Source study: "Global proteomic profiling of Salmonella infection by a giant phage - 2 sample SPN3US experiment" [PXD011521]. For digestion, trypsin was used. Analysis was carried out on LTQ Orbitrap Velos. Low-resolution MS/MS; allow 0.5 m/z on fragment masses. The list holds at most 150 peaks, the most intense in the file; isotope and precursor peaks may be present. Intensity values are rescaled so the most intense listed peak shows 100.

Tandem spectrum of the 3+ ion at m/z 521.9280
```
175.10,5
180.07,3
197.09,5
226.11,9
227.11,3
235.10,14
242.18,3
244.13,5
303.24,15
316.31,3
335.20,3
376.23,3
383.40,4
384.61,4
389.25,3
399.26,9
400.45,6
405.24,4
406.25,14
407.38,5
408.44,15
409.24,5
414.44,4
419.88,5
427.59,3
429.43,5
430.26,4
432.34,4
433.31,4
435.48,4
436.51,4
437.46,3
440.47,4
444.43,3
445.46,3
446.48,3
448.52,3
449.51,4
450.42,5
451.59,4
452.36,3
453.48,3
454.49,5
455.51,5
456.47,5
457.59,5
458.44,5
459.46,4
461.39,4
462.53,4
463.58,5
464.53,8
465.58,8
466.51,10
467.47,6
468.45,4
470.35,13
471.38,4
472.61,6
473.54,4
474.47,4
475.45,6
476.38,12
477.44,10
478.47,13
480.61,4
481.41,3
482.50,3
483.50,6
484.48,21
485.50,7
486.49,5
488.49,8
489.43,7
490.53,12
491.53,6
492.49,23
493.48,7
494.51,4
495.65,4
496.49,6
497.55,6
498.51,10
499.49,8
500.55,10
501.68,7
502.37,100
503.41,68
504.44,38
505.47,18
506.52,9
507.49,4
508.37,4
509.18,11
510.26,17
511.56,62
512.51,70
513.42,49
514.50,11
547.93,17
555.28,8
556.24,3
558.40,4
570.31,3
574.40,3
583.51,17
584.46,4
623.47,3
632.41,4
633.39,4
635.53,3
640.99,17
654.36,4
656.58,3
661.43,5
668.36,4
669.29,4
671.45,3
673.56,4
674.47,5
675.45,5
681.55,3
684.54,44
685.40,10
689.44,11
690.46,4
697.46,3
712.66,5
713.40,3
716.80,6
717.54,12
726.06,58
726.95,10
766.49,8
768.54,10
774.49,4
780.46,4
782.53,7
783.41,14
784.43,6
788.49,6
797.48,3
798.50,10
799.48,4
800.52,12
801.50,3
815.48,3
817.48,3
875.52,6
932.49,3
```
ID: (+26.02)-IGSDAYNQGLSEKR
Confidence: medium
Neutral mass: 1562.762 Da
Marked peaks: y1 = 175.10; b2 = 197.09; y2 = 303.24; b4 = 399.26; y3 = 432.34; y8++ = 466.51; b5 = 470.35; b5 iso1 = 471.38; y9++ = 547.93; y10++ = 583.51; y11++ = 640.99; y12++ = 684.54; y6 = 689.44; y6 iso1 = 690.46; y7 = 817.48; b9 = 932.49